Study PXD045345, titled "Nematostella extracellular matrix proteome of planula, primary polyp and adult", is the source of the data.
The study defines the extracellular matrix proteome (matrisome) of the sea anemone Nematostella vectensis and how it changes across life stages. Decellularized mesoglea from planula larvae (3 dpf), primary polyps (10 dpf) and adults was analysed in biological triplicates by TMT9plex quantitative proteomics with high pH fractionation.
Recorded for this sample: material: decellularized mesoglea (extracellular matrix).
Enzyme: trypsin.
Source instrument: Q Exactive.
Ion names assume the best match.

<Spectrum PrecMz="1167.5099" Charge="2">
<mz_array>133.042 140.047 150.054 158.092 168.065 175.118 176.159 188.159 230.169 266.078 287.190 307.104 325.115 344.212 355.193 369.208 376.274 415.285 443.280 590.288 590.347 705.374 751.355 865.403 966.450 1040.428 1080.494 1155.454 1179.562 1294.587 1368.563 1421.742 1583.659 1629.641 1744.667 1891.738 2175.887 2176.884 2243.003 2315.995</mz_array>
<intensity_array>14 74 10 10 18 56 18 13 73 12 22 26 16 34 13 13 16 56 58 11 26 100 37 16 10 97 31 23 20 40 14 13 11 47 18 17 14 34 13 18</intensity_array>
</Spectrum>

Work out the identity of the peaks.
immonium C(cam) at 133.042 | y1-NH3 at 158.092 | y1 at 175.118 | whole tag at 230.169 | b1 at 287.190 | b2 at 344.212 | a3 at 415.285 | b3 at 443.280 | b4 at 590.347 | b5 at 705.374 | y6 at 751.355 | b6 at 865.403 | b7 at 966.450 | y8 at 1040.428 | b8 at 1080.494 | y9 at 1155.454 | b9 at 1179.562 | b10 at 1294.587 | y11 at 1368.563 | b12 at 1583.659 | y13 at 1629.641 | y14 at 1744.667 | y15 at 1891.738

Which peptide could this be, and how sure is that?
[TMT6plex]-GGVFDC[Carbamidomethyl]TNVDC[Carbamidomethyl]EAMC[Carbamidomethyl]LTR
Certainty: 0.99